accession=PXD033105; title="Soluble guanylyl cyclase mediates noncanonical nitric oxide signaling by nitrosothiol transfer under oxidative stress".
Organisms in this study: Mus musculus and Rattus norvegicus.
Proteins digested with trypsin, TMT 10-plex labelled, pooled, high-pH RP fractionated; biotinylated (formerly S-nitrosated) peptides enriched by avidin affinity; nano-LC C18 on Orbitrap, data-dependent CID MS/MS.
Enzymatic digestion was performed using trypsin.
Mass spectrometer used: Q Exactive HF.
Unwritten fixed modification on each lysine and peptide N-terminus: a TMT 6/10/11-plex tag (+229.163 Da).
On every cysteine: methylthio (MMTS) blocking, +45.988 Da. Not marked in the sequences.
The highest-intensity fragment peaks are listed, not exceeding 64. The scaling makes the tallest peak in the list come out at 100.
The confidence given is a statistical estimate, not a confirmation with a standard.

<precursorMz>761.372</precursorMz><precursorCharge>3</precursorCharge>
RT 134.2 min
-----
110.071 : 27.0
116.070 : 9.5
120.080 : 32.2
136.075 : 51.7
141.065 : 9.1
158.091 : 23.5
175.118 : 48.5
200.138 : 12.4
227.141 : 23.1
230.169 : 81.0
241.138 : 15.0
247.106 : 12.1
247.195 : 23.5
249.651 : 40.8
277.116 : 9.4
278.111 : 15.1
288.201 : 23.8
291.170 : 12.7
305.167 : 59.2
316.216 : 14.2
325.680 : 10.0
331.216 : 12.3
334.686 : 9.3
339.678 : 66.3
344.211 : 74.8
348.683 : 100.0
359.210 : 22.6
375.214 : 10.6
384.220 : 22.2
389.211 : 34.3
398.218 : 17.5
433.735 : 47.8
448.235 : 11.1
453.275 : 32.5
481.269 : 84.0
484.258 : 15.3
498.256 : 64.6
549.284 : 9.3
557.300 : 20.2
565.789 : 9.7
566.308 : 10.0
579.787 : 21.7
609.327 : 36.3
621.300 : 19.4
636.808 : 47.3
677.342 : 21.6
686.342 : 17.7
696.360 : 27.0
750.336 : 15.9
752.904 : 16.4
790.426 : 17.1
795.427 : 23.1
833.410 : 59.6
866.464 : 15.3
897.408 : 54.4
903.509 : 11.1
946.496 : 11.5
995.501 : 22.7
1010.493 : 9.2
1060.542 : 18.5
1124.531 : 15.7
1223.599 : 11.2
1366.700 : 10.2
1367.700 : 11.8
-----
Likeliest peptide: NHQSVAEYNIFEGM[Oxidation]ELR [firm]
Modified residues: oxidation on M14
Chemical formula: C96[13C]4H153N26[15N]O32S
Calculated mass: 2281.1000 Da
Intensity explained: 79%
Cleavages seen: 14 of 16
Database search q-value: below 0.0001
Neutral mass: 2281.094 Da
Residues whose order the peaks leave open: G13-E15
Fragment assignments:
175.12 y1
288.20 y2
621.30 y5
750.34 y6
897.41 y7
1010.49 y8
1124.53 y9
344.21 b1
481.27 b2
241.14 b2 2+
609.33 b3
305.17 b3 2+
696.36 b4
348.68 b4 2+
795.43 b5
398.22 b5 2+
866.46 b6
433.74 b6 2+
995.50 b7
498.26 b7 2+
579.79 b8 2+
636.81 b9 2+
158.09 y1-NH3
557.30 y5-CH4SO
686.34 y6-CH4SO
833.41 y7-CH4SO
946.50 y8-CH4SO
1060.54 y9-CH4SO
1223.60 y10-CH4SO
339.68 b4-H2O 2+
389.21 b5-H2O 2+
316.22 a1
453.28 a2
277.12 FE internal
278.11 YN internal
110.07 imm H
120.08 imm F
136.08 imm Y
230.17 intact tag